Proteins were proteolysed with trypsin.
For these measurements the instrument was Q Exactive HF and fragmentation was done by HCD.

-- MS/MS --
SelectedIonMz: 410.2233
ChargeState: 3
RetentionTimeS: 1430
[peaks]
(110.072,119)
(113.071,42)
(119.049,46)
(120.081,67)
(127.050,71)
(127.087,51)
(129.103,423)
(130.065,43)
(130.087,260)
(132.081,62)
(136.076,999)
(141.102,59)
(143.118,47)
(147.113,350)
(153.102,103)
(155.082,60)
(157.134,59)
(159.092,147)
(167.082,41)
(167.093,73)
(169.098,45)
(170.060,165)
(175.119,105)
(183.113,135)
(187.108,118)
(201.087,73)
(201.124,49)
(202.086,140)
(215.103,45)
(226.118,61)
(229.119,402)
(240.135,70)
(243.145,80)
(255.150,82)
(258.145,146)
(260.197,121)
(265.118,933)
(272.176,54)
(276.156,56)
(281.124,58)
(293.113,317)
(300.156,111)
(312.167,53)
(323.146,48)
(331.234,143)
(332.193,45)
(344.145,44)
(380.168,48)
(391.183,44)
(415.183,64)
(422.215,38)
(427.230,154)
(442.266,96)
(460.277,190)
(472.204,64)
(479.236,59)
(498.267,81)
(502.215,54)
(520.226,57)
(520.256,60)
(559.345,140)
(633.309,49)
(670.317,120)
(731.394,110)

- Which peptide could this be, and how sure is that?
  {"KGGPSAGDVEAIK": "confident"}

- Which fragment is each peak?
  113.071 is b_3-H2O^2, 129.103 is y_1-H2O, 130.087 is y_1-NH3, 147.113 is y_1, 169.098 is b_2-NH3, 226.118 is b_3-NH3, 243.145 is b_3, 260.197 is y_2, 300.156 is int VEA, 331.234 is y_3, 344.145 is int DVE, 415.183 is int DVEA, 427.230 is b_5, 442.266 is y_4-H2O, 460.277 is y_4, 498.267 is b_6, 559.345 is y_5, 670.317 is b_8, 731.394 is y_7

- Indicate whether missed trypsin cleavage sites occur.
  missed=1; after K1.

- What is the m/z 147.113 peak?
  Ion y_1 is the peak at m/z 147.113: the last residue (K), charge 1+.